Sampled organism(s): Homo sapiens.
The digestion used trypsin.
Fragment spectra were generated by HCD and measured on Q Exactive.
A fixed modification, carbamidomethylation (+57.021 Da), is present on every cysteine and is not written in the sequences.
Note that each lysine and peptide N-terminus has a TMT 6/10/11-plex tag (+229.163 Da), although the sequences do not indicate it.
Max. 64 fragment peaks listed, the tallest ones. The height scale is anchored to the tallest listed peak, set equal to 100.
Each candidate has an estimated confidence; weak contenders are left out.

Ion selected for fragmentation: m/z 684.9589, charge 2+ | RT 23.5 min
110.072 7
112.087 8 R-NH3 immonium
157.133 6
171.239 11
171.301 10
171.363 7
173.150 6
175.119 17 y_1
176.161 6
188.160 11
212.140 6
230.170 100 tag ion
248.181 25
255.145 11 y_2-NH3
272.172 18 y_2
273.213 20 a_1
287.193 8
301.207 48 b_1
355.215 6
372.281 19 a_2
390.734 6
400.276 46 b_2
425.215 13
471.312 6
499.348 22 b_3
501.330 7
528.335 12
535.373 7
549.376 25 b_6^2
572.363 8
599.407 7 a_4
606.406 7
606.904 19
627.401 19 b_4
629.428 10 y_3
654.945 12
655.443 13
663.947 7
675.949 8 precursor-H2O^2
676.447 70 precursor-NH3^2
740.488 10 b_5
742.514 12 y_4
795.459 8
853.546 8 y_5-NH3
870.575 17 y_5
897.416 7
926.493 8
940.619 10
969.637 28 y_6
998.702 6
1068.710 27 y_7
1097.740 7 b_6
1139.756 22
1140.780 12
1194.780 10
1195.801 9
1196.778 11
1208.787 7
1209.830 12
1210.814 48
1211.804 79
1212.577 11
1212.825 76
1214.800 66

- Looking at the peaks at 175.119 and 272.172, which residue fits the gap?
  The distance between the peaks is 97.053, which fits the residue mass of proline (P), 97.053.

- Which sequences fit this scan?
  AVVQLKPR
Confidence: firm